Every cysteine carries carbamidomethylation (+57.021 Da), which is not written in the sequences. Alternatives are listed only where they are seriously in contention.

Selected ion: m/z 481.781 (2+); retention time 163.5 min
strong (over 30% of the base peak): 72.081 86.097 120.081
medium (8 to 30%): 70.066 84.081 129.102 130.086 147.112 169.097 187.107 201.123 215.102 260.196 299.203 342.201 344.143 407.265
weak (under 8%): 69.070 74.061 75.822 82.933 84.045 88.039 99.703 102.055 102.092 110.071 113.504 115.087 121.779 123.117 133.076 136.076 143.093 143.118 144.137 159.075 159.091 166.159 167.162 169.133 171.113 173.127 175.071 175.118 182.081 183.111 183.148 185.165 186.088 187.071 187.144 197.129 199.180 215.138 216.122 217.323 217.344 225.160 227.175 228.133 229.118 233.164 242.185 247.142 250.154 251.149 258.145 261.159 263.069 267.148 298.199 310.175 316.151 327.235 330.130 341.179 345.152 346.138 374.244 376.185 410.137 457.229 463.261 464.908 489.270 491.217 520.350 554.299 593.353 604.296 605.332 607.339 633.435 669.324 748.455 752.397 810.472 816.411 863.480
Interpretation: VDDILFLK (0.99)
Formula: C46H75N9O13; Protein: RNA binding motif protein 12B (rbm12bb, E7F6E2); Species: Danio rerio; Stretches of unproven order: none
Annotation:
* 72.081 = imm V
* 84.081 = imm K-NH3
* 86.097 = imm L/I
* 88.039 = imm D
* 120.081 = imm F
* 129.102 = y1-H2O
* 130.086 = y1-NH3
* 147.112 = y1
* 187.107 = a2
* 199.180 = internal-IL-CO
* 201.123 = internal-DI-CO
* 215.102 = b2
* 227.175 = internal-IL
* 229.118 = internal-DI
* 233.164 = internal-LF-CO
* 242.185 = y2-H2O
* 260.196 = y2
* 261.159 = internal-LF
* 330.130 = b3
* 342.201 = internal-DIL
* 344.143 = internal-DDI
* 374.244 = internal-ILF
* 407.265 = y3
* 457.229 = internal-DDIL
* 489.270 = internal-DILF
* 520.350 = y4
* 633.435 = y5
* 748.455 = y6
* 863.480 = y7

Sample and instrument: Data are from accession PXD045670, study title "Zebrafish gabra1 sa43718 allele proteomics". Sample: Danio rerio. Recorded for this sample: material: whole brain homogenate. For digestion, trypsin was used. Tandem mass spectra were obtained on Q Exactive.